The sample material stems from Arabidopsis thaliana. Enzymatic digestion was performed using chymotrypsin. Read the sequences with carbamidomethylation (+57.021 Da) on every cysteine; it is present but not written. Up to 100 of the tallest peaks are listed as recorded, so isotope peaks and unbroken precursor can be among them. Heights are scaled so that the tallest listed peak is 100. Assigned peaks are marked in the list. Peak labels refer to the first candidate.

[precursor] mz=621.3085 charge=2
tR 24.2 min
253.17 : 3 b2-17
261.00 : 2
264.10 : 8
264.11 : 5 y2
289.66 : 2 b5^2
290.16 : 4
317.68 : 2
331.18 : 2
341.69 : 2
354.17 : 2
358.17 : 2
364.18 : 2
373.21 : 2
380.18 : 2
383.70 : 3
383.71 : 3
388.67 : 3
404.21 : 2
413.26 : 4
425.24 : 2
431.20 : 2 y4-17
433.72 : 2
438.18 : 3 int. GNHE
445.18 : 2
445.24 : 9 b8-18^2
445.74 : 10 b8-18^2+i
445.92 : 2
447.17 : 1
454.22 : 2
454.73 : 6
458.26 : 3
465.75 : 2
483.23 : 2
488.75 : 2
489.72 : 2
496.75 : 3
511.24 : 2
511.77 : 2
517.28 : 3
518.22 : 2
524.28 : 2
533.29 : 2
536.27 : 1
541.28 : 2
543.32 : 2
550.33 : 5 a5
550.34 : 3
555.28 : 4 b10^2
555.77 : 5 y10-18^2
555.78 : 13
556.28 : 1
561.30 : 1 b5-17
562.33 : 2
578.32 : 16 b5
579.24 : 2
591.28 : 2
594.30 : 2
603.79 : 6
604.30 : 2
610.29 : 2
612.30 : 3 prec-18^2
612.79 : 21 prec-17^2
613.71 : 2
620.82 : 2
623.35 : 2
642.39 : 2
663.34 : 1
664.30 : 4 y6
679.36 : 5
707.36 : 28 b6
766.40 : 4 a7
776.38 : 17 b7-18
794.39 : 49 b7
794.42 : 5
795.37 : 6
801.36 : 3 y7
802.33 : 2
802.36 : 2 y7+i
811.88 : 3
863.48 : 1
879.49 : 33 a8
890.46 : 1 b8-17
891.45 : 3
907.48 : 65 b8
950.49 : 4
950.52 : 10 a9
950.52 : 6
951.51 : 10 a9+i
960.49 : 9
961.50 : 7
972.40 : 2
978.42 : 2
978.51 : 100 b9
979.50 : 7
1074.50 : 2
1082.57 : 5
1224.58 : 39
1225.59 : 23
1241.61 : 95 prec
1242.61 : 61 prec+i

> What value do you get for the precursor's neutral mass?
1240.602 Da [(m/z − 1.00728) × 2].

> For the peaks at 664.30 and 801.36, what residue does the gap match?
The interval measures 137.06 and matches histidine (H), residue mass 137.06.

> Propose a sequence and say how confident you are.
IRGNHESLAMN
Match probability: 0.99

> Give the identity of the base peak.
m/z 978.51 = b9; the first 9 residues (IRGNHESLA), charge 1+.

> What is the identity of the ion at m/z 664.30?
m/z 664.30 is assigned as y6, that is, the last 6 residues (ESLAMN), charge 1+.

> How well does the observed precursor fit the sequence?
Against the calculated m/z of 621.3064, the error is +3.4 ppm.